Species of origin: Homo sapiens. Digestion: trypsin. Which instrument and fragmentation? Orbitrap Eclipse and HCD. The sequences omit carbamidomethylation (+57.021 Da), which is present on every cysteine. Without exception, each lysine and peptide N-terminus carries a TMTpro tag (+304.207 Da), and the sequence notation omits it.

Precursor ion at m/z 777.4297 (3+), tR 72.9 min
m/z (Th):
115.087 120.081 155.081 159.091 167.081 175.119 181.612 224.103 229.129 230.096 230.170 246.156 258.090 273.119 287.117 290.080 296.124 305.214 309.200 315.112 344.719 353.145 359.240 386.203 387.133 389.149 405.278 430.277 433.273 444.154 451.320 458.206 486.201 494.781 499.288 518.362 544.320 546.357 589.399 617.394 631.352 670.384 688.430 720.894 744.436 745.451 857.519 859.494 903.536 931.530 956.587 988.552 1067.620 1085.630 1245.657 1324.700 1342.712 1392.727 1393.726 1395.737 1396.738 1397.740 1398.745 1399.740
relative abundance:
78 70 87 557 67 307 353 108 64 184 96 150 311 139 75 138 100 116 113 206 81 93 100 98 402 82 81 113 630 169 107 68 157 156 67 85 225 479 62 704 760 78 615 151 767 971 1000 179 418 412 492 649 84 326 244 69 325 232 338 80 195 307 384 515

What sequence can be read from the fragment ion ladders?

Given a precursor m/z of 777.4297 and a charge of 3+, the neutral mass equals 2329.267 Da.

y-ion ladder, read starting at the C-terminus, from H2O plus a proton (19.018):
y1 175.119: +156.101 = R
y2 246.156: +71.037 = A
y3 359.240: +113.084 = L/I
y4 430.277: +71.037 = A
y5 544.320: +114.043 = N
y6 631.352: +87.032 = S
y7 744.436: +113.084 = L/I
y8 857.519: +113.083 = L/I
y9 956.587: +99.068 = V
y10 1085.630: +129.043 = E
y12 1342.712: +257.082 = a gap, perhaps C(+57.02) + P, or E + Q
y13 1399.740: +57.028 = G
Delta mass, final y ion to intact peptide (MH+): 930.53 = residues left unassigned

Reading the b ions from the N-terminus, with a proton (1.007) as the start:
b1 433.273: +432.266 = Q with the terminal +304.21
b2 546.357: +113.084 = L/I
b3 617.394: +71.037 = A
b4 688.430: +71.036 = A
b5 745.451: +57.021 = G
b6 931.530: +186.079 = W
b7 988.552: +57.022 = G

The steps fix QLAAGWG[gap 257.082]EVLLSNALAR, where a mass stands for residues that they leave open. Each L may be isoleucine.

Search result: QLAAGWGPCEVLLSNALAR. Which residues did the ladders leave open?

The gap of 257.082 is PC(+57.02), calculated 257.083.
Total: 2329.254 Da calculated, 2329.267 Da from the precursor.

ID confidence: probable, 90%
Peak annotations:
155.081 → GP internal
159.091 → imm(W)
175.119 → y1+
229.129 → y2-NH3+
230.096 → PC-CO internal
246.156 → y2+
258.090 → PC internal
273.119 → SNA internal
290.080 → CE internal
305.214 → intact tag
315.112 → GPC internal
359.240 → y3+
386.203 → LSNA internal
387.133 → PCE internal
389.149 → CEV internal
405.278 → a1+
430.277 → y4+
433.273 → b1+
444.154 → GPCE internal
486.201 → PCEV internal
518.362 → a2+
544.320 → y5+
546.357 → b2+
589.399 → a3+
617.394 → b3+
631.352 → y6+
688.430 → b4+
744.436 → y7+
745.451 → b5+
857.519 → y8+
903.536 → a6+
931.530 → b6+
956.587 → y9+
988.552 → b7+
1067.620 → y10-H2O+
1085.630 → y10+
1324.700 → y12-H2O+
1342.712 → y12+
1399.740 → y13+